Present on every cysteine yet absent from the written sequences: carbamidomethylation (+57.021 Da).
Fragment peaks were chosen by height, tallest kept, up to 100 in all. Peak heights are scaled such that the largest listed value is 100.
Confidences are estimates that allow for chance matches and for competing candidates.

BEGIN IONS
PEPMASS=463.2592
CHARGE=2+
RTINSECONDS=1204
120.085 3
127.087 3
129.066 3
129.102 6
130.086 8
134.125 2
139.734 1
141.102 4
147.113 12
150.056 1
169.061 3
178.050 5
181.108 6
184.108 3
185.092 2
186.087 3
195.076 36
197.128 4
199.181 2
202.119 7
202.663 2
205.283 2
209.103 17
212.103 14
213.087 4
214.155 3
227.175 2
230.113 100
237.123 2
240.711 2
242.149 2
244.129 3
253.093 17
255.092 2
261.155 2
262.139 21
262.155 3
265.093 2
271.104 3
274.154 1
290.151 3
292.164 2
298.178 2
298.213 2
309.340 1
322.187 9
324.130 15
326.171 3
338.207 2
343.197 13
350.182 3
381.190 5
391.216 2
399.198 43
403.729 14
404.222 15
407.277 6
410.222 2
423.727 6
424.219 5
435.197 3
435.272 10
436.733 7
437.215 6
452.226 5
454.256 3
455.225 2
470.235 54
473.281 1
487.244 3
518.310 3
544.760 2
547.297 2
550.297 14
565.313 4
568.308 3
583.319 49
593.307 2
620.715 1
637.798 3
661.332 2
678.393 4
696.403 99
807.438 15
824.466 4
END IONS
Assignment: TQLIAHDK
Estimated confidence: firm
Modified residues: none | Monoisotopic mass: 924.5029 Da | Matched intensity: 77% | Neutral mass: 924.504 Da | Order not shown by the fragments: none
Labelled peaks: 129.10 -> y1-H2O+, 130.09 -> y1-NH3+, 147.11 -> y1+, 181.11 -> int. AH-CO, 199.18 -> int. LI-CO, 202.12 -> a2+, 209.10 -> int. AH, 212.10 -> b2-H2O+, 213.09 -> b2-NH3+, 214.16 -> int. QL-CO, 227.18 -> int. LI, 230.11 -> b2+, 242.15 -> int. QL, 244.13 -> y2-H2O+, 253.09 -> int. HD, 262.14 -> y2+, 292.16 -> y5++, 298.21 -> int. LIA, 322.19 -> int. IAH, 324.13 -> int. AHD, 326.17 -> b3-NH3+, 343.20 -> b3+, 381.19 -> y3-H2O+, 399.20 -> y3+, 403.73 -> y7-H2O++, 404.22 -> y7-NH3++, 435.27 -> int. LIAH, 437.22 -> int. IAHD, 452.23 -> y4-H2O+, 454.26 -> prec-H2O++, 470.24 -> y4+, 565.31 -> y5-H2O+, 583.32 -> y5+, 678.39 -> y6-H2O+, 696.40 -> y6+, 807.44 -> y7-NH3+, 824.47 -> y7+

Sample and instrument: Taxonomy: Trichoplusia ni. Sample conditions: strain: High Five cells; material: purified recombinant human UBR4/KCMF1/CALM1 complex with copurified insect proteins; extract: HisTrap affinity and size-exclusion purification. Digestion enzyme: trypsin. The spectra come from Orbitrap Exploris 480, and fragmentation was by HCD.